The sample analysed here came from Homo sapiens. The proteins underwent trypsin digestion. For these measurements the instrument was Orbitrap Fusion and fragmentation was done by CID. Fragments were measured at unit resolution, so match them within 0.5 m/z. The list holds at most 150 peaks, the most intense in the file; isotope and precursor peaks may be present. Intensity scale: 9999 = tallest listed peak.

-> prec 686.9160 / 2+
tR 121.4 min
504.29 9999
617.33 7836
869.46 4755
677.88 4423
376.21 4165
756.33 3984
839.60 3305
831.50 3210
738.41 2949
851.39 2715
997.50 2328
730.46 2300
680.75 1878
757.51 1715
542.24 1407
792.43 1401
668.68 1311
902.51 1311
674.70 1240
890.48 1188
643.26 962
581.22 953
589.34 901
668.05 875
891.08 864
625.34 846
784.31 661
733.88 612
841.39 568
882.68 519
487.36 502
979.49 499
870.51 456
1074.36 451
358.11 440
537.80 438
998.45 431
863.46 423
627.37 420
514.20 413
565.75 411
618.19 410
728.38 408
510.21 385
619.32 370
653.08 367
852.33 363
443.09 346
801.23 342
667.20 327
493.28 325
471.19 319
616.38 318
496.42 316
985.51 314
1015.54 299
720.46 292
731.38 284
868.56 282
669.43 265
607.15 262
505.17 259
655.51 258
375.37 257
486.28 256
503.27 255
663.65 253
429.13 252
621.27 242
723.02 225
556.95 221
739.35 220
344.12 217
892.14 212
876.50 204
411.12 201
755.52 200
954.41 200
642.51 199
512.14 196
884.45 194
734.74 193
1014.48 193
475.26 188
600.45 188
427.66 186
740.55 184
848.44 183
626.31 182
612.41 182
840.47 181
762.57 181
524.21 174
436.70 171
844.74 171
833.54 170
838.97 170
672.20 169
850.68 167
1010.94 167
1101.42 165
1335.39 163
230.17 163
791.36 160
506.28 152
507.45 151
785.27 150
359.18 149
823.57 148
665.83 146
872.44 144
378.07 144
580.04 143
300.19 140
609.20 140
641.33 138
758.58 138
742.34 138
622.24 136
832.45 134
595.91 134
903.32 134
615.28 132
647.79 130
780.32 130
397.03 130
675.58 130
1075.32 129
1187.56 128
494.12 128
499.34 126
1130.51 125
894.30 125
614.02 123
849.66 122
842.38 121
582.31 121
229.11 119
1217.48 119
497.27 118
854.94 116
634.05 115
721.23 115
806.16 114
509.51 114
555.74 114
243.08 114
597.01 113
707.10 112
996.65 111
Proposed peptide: LEDLATLIQK[TMT6plex]
Est. probability: 0.99
Competing matches: none found
Error: -0.1 ppm
Intensity explained: 63%
Backbone bonds with an ion: 8 of 9
Protein match: Unconventional myosin-Ib (MYO1B, O43795)
Location: 704-713
Species: Homo sapiens
Fragment ions:
m/z 376.21: y1 +K[TMT6plex]
m/z 504.29: y2 +Q
m/z 617.33: y3 +I
m/z 730.46: y4 +L
m/z 831.50: y5 +T
m/z 902.51: y6 +A
m/z 1015.54: y7 +L
m/z 565.75: y8++ +D
m/z 358.11: b3 +LED
m/z 471.19: b4 +L
m/z 542.24: b5 +A
m/z 643.26: b6 +T
m/z 756.33: b7 +L
m/z 869.46: b8 +I
m/z 997.50: b9 +Q
m/z 486.28: y2-H2O
m/z 625.34: b6-H2O
m/z 738.41: b7-H2O
m/z 851.39: b8-H2O
m/z 979.49: b9-H2O
m/z 514.20: a5
m/z 728.38: a7
m/z 677.88: p-H2O++
m/z 505.17: y2 M+1
m/z 618.19: y3 M+1
m/z 626.31: b6-H2O M+1
m/z 731.38: y4 M+1
m/z 739.35: b7-H2O M+1
m/z 757.51: b7 M+1
m/z 832.45: y5 M+1
m/z 852.33: b8-H2O M+1
m/z 870.51: b8 M+1
m/z 903.32: y6 M+1
m/z 998.45: b9 M+1